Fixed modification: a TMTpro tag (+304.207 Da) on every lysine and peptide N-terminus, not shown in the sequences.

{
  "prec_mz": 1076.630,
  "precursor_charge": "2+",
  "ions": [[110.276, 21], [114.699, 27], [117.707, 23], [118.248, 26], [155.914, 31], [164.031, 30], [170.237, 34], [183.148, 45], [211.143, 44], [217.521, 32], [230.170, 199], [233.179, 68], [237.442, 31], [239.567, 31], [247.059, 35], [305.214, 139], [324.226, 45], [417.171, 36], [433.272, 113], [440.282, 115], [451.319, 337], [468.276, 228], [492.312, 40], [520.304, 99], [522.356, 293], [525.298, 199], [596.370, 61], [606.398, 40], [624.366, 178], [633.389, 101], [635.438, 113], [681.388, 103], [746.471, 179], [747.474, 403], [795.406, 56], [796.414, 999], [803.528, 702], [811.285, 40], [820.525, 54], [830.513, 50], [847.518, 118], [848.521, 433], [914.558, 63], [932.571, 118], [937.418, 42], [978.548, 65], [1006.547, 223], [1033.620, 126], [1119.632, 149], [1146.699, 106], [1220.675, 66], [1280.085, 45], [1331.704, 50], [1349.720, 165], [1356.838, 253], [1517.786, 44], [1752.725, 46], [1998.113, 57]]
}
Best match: YGVGDPILTEPAIAK (99%)
Molecular formula: C87[13C]14H164N18[15N]4O28
Matched intensity: 66%
Bond coverage: 12 of 14
Protein: Titin (Ttn, A2ASS6)
Precursor neutral mass: 2151.245 Da
Order not fixed by the main ion series: P6-I7, P11-A12
Matched peaks:
- 451.319: y1+
- 522.356: y2+
- 635.438: y3+
- 803.528: y5+
- 932.571: y6+
- 1033.620: y7+
- 1146.699: y8+
- 1356.838: y10+
- 468.276: b1+
- 525.298: b2+
- 624.366: b3+
- 681.388: b4+
- 796.414: b5+
- 1006.547: b7+
- 1119.632: b8+
- 1220.675: b9+
- 1349.720: b10+
- 914.558: y6-H2O+
- 1331.704: b10-H2O+
- 440.282: a1+
- 596.370: a3+
- 978.548: a7+
- 183.148: int PI-CO
- 211.143: int PI
- 324.226: int PIL
- 305.214: tag ion

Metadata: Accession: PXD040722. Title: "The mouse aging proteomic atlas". Species of origin: Mus musculus. Sample details: strain: C57BL/6J; genotype: wild type; mixed in run: ages 6, 15, 24 and 30 months. Digest: trypsin. Measurements were performed with Orbitrap Fusion Lumos as the instrument.